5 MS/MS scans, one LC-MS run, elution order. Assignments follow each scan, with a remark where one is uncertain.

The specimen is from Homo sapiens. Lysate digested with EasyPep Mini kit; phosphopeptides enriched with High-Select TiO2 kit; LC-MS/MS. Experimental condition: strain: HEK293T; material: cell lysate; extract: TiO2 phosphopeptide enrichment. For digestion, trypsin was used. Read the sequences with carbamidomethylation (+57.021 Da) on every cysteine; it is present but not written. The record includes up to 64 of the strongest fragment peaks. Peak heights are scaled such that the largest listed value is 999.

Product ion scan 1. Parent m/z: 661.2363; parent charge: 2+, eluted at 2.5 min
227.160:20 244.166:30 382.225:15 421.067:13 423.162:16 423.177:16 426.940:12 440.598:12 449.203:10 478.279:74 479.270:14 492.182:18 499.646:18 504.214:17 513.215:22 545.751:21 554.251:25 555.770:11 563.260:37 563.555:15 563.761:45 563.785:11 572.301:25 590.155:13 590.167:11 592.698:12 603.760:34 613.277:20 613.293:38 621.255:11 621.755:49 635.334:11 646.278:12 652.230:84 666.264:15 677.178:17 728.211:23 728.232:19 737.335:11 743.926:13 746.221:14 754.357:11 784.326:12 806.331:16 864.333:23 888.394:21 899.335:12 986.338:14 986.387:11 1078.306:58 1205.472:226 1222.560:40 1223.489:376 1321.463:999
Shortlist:
1. [Gln->pyro-Glu]-QSHSS[Phospho]SS[Phospho]PHPK - 0.60
2. [Gln->pyro-Glu]-QSHSS[Phospho]S[Phospho]SPHPK - 0.20
3. [Gln->pyro-Glu]-QSHSSS[Phospho]S[Phospho]PHPK - 0.05
4. [Gln->pyro-Glu]-QSHS[Phospho]SSS[Phospho]PHPK - 0.05
The site of the modification is ambiguous.
Protein match: Serine/arginine repetitive matrix protein 2 (SRRM2, Q9UQ35) | Protein's organism: Homo sapiens
Annotation, taking the likeliest candidate: y2 244.17, y4 478.28, y8 986.34, b4 423.16, b5 590.16, b9 1078.31, y9-H3PO4++ 513.22, b5-H3PO4 492.18, b7-H3PO4 746.22, parent-H2O++ 652.23, parent 1321.46

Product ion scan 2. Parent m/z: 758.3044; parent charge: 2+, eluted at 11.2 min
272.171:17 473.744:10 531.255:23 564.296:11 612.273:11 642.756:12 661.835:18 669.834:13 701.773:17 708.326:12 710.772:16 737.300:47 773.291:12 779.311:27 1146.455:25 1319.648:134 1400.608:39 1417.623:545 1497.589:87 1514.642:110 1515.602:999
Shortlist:
1. ASES[Phospho]PARGPSGS[Phospho]PR - 0.35
2. AS[Phospho]ESPARGPSGS[Phospho]PR - 0.15
3. ASES[Phospho]PARGPS[Phospho]GSPR - 0.05
The site of the modification is ambiguous.
Annotation, taking the likeliest candidate: y2 272.17, y7 737.30, y10++ 531.26, b7 779.31, b12-H3PO4 1146.46, parent 1515.60

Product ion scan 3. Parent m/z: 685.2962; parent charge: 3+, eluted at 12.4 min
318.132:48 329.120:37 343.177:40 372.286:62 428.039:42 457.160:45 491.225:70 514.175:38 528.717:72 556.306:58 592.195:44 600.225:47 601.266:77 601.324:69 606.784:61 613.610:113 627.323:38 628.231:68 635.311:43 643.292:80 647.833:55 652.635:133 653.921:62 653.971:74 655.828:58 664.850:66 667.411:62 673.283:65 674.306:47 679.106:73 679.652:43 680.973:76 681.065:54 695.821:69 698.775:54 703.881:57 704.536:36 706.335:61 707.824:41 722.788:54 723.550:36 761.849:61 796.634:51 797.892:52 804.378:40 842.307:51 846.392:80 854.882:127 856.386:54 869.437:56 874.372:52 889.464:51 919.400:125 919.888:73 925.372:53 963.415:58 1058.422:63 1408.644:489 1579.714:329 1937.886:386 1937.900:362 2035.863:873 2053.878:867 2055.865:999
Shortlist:
1. ESEEGNPVRGSEEDS[Phospho]PKK - 0.90
Explained intensity: 32% | Bond coverage: 6 of 17 | Protein match: 17S U2 SnRNP complex component HTATSF1 (HTATSF1, O43719) | Protein's organism: Homo sapiens
Annotation: y9++ 528.72, y12 1408.64, y13++ 761.85, y14 1579.71, y15++ 854.88, y16++ 919.40, y5-H3PO4 556.31, y6-H3PO4++ 343.18, y12-H2O++ 695.82, b4-H2O 457.16, b5-H2O 514.18, a3 318.13, parent-H3PO4+++ 652.64, parent 2053.88

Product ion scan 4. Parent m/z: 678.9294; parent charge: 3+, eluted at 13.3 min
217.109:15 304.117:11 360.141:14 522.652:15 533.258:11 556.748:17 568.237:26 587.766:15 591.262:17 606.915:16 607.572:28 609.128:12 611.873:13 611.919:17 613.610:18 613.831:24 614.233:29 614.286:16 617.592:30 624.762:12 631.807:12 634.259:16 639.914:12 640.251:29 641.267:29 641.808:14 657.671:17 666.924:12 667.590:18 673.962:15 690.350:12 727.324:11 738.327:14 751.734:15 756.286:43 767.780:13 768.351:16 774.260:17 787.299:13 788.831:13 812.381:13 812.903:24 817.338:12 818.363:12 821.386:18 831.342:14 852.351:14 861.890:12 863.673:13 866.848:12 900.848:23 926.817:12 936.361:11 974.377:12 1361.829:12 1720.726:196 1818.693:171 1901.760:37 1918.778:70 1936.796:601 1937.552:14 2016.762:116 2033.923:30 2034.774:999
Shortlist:
1. SESGTDLREHS[Phospho]PSES[Phospho]EK - 0.65
2. SESGTDLREHS[Phospho]PS[Phospho]ESEK - 0.35
The site of the modification is ambiguous.
Protein match: Transcriptional repressor NF-X1 (NFX1, Q12986) | Protein's organism: Homo sapiens
Annotation, taking the likeliest candidate: y6 756.29, y12++ 787.30, y15 1818.69, y16++ 974.38, b3 304.12, b10++ 556.75, b11++ 640.25, y13-H3PO4++ 788.83, y14-H3PO4++ 817.34, y15-H3PO4 1720.73, y15-H2O++ 900.85, b11-H3PO4++ 591.26, b15-H3PO4++ 831.34, parent 2034.77

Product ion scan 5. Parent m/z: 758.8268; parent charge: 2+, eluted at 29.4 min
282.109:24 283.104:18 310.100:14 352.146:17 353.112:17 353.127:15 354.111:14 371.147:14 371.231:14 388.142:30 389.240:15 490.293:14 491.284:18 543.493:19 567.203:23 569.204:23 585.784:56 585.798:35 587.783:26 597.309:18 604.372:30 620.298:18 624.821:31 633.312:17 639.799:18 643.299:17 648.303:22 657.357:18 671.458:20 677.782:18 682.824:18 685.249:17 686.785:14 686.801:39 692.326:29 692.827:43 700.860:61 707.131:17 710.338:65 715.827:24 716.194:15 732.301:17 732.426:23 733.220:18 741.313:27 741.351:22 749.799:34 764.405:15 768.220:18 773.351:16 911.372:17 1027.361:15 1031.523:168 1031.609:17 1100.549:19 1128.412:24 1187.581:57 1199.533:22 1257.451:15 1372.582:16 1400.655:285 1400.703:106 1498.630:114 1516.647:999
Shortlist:
1. SGSSS[Phospho]PDSEITELK - 0.75
2. SGSS[Phospho]SPDSEITELK - 0.20
The site of the modification is ambiguous.
Protein match: CTP synthase 1 (CTPS1, P17812) | Protein's organism: Homo sapiens
Annotation, taking the likeliest candidate: y3 389.24, y4 490.29, y6 732.43, y9 1031.52, y12 1372.58, y12++ 686.80, b10 1027.36, b11 1128.41, b12 1257.45, y3-H2O 371.23, y10-H3PO4 1100.55, y11-H3PO4 1187.58, y12-H2O++ 677.78, b5-H3PO4 388.14, parent 1516.65